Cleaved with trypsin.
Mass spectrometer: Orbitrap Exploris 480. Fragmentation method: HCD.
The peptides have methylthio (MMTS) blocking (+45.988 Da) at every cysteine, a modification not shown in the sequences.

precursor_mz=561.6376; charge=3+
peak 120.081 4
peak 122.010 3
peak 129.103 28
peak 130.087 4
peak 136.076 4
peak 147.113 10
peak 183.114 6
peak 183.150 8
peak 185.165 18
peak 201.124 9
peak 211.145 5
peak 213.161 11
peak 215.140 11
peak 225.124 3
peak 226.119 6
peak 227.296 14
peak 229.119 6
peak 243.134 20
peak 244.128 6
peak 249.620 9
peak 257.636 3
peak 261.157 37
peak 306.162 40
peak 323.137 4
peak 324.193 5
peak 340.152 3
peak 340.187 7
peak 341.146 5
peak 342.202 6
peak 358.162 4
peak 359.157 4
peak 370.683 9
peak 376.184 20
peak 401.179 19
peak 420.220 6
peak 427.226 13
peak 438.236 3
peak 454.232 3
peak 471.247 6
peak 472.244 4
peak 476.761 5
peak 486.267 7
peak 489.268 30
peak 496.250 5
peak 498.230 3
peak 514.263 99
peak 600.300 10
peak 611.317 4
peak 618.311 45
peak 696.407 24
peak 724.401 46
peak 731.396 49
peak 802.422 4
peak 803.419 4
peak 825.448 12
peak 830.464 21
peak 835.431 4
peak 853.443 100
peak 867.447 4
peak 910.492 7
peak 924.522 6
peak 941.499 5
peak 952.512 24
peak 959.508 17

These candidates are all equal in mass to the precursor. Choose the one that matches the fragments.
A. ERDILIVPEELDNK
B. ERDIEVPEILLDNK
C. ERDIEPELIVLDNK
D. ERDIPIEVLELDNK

D fits best.

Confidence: almost certain
Explained peaks: 129.103 is y1-H2O; 130.087 is y1-NH3; 147.113 is y1; 183.150 is internal-IP-CO; 185.165 is internal-VL-CO; 201.124 is internal-DI-CO; 211.145 is internal-IP; 213.161 is internal-VL; 215.140 is internal-IE-CO; 225.124 is internal-IE-H2O; 229.119 is internal-DI; 243.134 is internal-IE; 244.128 is y2-NH3; 257.636 is b4++; 261.157 is y2; 306.162 is b5++; 324.193 is internal-IEV-H2O; 340.152 is internal-ELD-H2O; 340.187 is internal-PIE; 342.202 is internal-IEV; 358.162 is internal-ELD; 359.157 is y3-NH3; 376.184 is y3; 401.179 is b3; 427.226 is b7++; 471.247 is internal-EVLE; 472.244 is y4-NH3; 476.761 is b8++; 486.267 is a4; 489.268 is y4; 496.250 is b4-H2O; 514.263 is b4; 600.300 is y5-H2O; 611.317 is b5; 618.311 is y5; 696.407 is a6; 724.401 is b6; 731.396 is y6; 825.448 is a7; 830.464 is y7; 835.431 is b7-H2O; 853.443 is b7; 924.522 is a8; 941.499 is y8-H2O; 952.512 is b8; 959.508 is y8